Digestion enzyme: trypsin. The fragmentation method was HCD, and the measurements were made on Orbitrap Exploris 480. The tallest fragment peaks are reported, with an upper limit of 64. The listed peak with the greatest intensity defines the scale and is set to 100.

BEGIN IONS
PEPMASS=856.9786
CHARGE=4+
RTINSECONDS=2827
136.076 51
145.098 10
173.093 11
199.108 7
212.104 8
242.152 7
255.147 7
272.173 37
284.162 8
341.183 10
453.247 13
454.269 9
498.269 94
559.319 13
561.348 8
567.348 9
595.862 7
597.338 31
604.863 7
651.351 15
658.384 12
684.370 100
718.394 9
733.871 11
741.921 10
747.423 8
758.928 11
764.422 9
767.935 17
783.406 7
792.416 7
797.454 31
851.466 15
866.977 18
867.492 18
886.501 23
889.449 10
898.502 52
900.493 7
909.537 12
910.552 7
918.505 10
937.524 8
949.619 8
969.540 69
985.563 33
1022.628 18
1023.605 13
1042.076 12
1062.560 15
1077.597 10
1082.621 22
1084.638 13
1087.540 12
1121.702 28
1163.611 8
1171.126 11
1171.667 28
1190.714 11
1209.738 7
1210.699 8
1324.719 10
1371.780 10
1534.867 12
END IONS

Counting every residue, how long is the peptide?
A total of 32 residues.

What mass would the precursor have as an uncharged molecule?
Neutral mass: 3423.885 Da; formula: (m/z − 1.00728) × 4.

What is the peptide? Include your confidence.
1. ATPALLDKVLVSYYGTPTPINQLATISVPEPR (secure)

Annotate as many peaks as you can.
136.076 imm Y
145.098 a2
173.093 b2
199.108 internal TP
242.152 a3
255.147 y2-NH3
272.173 y2
284.162 internal SVP
341.183 b4
453.247 internal PINQ
454.269 b5
498.269 y4
561.348 b11 2+
567.348 b6
595.862 b12-H2O 2+
597.338 y5
604.863 b12 2+
651.351 internal PTPINQ
684.370 y6
758.928 b14-H2O 2+
767.935 b14 2+
797.454 y7
866.977 y16 2+
886.501 b17-H2O 2+
898.502 y8
909.537 b9
969.540 y9
1022.628 b10
1042.076 b20-H2O 2+
1082.621 y10
1121.702 b11
1163.611 b22-NH3 2+
1190.714 b12-H2O
1210.699 y11
1324.719 y12
1371.780 b13
1534.867 b14

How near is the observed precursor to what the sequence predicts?
The m/z should be 856.9736 in theory, so the error is +5.8 ppm.

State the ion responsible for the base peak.
The m/z 684.370 peak is y6, meaning the last 6 residues (SVPEPR), charge 1+.

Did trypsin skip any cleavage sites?
The missed-cleavage count is 1, with no cut after K8.

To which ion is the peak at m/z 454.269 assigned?
The peak at m/z 454.269 is assigned to b5, which represents the first 5 residues (ATPAL), charge 1+.